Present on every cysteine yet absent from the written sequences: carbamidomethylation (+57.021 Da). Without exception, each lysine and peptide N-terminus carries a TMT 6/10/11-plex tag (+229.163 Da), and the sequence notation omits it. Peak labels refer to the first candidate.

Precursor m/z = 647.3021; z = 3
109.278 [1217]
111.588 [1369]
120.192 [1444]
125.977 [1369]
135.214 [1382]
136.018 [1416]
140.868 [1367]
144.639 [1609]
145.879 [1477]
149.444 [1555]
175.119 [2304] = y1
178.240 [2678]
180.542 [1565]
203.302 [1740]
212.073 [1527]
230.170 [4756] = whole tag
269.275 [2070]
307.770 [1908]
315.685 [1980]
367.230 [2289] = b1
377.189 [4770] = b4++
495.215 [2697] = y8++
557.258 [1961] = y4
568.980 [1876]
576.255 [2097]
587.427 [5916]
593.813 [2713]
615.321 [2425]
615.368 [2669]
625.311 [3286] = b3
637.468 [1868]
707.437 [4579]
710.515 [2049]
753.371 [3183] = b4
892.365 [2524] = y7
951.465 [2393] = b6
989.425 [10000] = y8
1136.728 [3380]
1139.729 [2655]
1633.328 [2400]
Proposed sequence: HEEQPTPGYDMHNR [secure]
Mods: only the fixed ones
Molecular formula: C79[13C]4H123N24[15N]O27S
Theoretical neutral mass: 1938.8845 Da
Precursor error: -0.0 ppm
Backbone bonds with an ion: 7 of 13
Source protein: Tight junction protein 1 (TJP1, A0ABI7WLL3)
Measured neutral mass: 1938.884 Da

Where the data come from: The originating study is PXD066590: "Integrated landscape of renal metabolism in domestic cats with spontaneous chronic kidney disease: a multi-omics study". The sample was obtained from Felis catus. Conditions of this sample: material: kidney cortex. The protease used was trypsin. Note that the instrument was Orbitrap Fusion Lumos.